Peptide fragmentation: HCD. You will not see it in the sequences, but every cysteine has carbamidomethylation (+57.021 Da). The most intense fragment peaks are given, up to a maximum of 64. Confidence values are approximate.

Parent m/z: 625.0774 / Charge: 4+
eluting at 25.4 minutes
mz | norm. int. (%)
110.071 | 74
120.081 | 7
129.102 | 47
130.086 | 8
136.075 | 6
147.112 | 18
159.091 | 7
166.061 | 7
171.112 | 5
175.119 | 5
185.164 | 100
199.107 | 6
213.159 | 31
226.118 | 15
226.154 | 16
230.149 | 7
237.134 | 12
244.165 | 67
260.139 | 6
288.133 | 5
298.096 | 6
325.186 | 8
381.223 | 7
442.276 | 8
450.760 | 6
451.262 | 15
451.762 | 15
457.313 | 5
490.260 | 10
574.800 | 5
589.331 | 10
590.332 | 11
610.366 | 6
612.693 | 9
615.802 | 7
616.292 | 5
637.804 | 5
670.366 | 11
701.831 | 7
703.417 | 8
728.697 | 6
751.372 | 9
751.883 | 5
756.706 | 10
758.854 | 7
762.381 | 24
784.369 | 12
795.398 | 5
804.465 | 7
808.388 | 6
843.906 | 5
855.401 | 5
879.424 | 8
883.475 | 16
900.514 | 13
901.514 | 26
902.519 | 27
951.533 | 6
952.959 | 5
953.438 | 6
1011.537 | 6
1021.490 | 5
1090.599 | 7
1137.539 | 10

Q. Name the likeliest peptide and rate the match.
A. LVTWQRPDAPANHQNVAAFHPK, 0.99

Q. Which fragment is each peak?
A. [(110.071, "Imm-H"), (120.081, "Imm-F"), (129.102, "y1-H2O"), (130.086, "y1-NH3"), (147.112, "y1"), (159.091, "Imm-W"), (171.112, "internal VA"), (185.164, "a2"), (213.159, "b2"), (226.154, "y2-H2O"), (244.165, "y2"), (260.139, "internal TW-CO"), (288.133, "internal TW"), (381.223, "y3"), (574.800, "y10²⁺"), (670.366, "y6"), (728.697, "y19³⁺"), (762.381, "y20³⁺"), (795.398, "y21³⁺"), (883.475, "y8"), (1011.537, "y9")]
Probably co-isolated: TKKVPQVSTPTLVEVSR, 3+, precursor 623.70. Ions: y1 175.119, b2 230.149, b4 457.313, y4 490.260, y5 589.331, y8 900.514